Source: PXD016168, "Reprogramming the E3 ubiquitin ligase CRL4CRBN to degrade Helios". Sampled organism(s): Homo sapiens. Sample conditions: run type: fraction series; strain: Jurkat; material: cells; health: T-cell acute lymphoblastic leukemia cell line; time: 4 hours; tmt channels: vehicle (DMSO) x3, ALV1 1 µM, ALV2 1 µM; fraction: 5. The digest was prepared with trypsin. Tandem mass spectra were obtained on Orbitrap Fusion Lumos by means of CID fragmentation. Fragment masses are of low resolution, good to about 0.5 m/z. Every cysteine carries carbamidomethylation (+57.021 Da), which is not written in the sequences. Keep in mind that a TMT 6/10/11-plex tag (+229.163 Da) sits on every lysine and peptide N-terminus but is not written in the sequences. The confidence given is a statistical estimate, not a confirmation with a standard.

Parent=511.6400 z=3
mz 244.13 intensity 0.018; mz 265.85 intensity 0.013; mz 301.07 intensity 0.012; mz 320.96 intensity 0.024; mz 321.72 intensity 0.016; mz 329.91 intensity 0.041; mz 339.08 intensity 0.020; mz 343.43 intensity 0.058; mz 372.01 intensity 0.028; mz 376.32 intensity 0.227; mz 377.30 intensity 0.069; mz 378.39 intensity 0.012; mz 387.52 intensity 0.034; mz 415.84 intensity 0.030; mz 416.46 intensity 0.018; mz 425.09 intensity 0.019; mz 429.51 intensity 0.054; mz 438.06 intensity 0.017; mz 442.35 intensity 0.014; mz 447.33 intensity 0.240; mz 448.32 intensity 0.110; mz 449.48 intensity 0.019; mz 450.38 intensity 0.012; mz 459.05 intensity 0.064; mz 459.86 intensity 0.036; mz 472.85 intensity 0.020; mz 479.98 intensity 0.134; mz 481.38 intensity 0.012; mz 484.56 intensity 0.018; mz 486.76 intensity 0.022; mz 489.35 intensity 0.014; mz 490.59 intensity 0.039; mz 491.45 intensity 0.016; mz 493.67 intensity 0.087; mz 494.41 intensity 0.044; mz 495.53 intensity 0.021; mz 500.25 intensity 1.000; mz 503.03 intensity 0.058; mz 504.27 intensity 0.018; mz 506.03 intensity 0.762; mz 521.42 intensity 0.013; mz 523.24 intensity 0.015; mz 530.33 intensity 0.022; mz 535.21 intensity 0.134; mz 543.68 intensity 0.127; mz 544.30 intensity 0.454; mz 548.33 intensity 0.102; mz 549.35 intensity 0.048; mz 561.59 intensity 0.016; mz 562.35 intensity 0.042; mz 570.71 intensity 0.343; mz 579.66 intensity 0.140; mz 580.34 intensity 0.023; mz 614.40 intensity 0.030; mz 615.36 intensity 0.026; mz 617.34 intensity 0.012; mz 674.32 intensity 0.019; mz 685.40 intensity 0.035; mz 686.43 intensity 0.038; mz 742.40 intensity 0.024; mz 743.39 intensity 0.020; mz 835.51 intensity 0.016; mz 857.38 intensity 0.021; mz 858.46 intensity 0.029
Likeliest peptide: LVTAAGDQTAK
Match confidence: firm
Theoretical neutral mass: 1531.8976 Da
Matched intensity: 44%
Backbone bonds with an ion: 6 of 10
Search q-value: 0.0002
Species: Homo sapiens
Observed mass: 1531.898 Da
Residues the ladder does not order: L1-A4, D7-Q8
Annotation:
* 376.32 = y1
* 447.33 = y2
* 548.33 = y3
* 614.40 = b4
* 685.40 = b5
* 742.40 = b6
* 372.01 = b6(2+)
* 493.67 = b8(2+)
* 579.66 = b10(2+)
* 530.33 = y3-H2O
* 570.71 = b10-H2O(2+)
* 543.68 = b9(2+) or b3
* 506.03 = prec-H2O(3+)
* 377.30 = y1 13C
* 549.35 = y3 13C